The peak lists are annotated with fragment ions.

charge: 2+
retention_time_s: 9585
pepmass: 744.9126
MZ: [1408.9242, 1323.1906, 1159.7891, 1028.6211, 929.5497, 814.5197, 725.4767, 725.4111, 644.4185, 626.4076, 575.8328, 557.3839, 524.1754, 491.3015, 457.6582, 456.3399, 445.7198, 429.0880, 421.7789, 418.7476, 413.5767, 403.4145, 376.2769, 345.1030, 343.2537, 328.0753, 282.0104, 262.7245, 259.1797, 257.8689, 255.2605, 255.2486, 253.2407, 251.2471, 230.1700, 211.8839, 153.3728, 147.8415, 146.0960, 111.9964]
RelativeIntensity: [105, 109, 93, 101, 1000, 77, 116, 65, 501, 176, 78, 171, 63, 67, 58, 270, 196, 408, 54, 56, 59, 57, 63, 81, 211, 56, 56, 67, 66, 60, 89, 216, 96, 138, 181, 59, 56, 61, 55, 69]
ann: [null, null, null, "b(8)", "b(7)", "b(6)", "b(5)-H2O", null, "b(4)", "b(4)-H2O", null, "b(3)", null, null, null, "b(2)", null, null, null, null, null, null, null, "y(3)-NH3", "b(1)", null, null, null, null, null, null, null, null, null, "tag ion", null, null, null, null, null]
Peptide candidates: {"(tmt)-LITSVADVVNND": "very high, 99%"}
Mods: a TMT 6/10/11-plex tag on the N-terminus
Formula: C61[13C]4H110N15[15N]O23
Calculated monoisotopic mass: 1487.8034 Da
Error: +4.8 ppm
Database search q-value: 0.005
Source protein: Alpha-1,4 glucan phosphorylase (A0A3Q2CIL7)
Protein positions: 666-677
Measured neutral mass: 1487.811 Da
Cleavage: one end was not made by the enzyme

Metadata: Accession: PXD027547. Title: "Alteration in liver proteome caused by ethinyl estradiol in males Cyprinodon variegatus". Sample species: Cyprinodon variegatus. The sample: run type: fraction series; material: liver; sex: male; TMT mix: 5 ethinyl estradiol 100 ng/L pools and 5 solvent control (DMSO) pools; time: 7 days exposure. Protein cleavage by trypsin. These spectra were measured on LTQ Orbitrap Elite.